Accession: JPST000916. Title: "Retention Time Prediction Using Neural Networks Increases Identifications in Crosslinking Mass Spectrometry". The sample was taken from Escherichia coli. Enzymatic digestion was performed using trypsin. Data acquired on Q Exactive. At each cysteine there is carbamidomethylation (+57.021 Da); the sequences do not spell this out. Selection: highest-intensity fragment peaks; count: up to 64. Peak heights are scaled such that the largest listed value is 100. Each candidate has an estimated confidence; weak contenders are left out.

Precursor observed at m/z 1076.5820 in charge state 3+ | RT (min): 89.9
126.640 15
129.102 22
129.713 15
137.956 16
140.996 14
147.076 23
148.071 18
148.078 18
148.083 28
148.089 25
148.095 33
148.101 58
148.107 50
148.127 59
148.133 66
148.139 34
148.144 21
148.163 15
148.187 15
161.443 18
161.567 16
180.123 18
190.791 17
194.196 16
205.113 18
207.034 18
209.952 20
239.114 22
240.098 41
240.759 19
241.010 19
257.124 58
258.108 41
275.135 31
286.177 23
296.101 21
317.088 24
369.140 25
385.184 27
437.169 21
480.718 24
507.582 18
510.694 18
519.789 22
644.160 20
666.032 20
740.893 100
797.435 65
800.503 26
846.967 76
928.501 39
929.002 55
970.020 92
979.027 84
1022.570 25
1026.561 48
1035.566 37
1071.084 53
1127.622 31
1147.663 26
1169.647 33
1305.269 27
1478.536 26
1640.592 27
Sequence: KPVNDLSRGALVDDIVYTIALTAIQSAQQQ
Est. probability: 90%
PTMs: none | Backbone bonds with an ion: 11 of 29 | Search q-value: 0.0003 | Measured neutral mass: 3226.724 Da | Order not fixed by the main ion series: K1-A10, L11-D14, T22-Q28
Fragment assignments:
126.640 15 ?
129.102 22 ?
129.713 15 ?
137.956 16 ?
140.996 14 ?
147.076 23 y1
148.071 18 ?
148.078 18 ?
148.083 28 ?
148.089 25 ?
148.095 33 ?
148.101 58 ?
148.107 50 ?
148.127 59 ?
148.133 66 ?
148.139 34 ?
148.144 21 ?
148.163 15 ?
148.187 15 ?
161.443 18 ?
161.567 16 ?
180.123 18 ?
190.791 17 ?
194.196 16 ?
205.113 18 ?
207.034 18 ?
209.952 20 ?
239.114 22 ?
240.098 41 ?
240.759 19 ?
241.010 19 ?
257.124 58 y2-H2O
258.108 41 y2-NH3
275.135 31 y2
286.177 23 internal TIA
296.101 21 ?
317.088 24 ?
369.140 25 ?
385.184 27 y3-H2O
437.169 21 ?
480.718 24 ?
507.582 18 ?
510.694 18 ?
519.789 22 b10(2+)
644.160 20 ?
666.032 20 ?
740.893 100 b14(2+)
797.435 65 b15(2+)
800.503 26 ?
846.967 76 b16(2+)
928.501 39 b17(2+)
929.002 55 b17(2+) iso1
970.020 92 b18-H2O(2+)
979.027 84 b18(2+)
1022.570 25 ?
1026.561 48 b19-H2O(2+)
1035.566 37 b19(2+)
1071.084 53 b20(2+)
1127.622 31 b21(2+)
1147.663 26 ?
1169.647 33 b22-NH3(2+)
1305.269 27 ?
1478.536 26 ?
1640.592 27 ?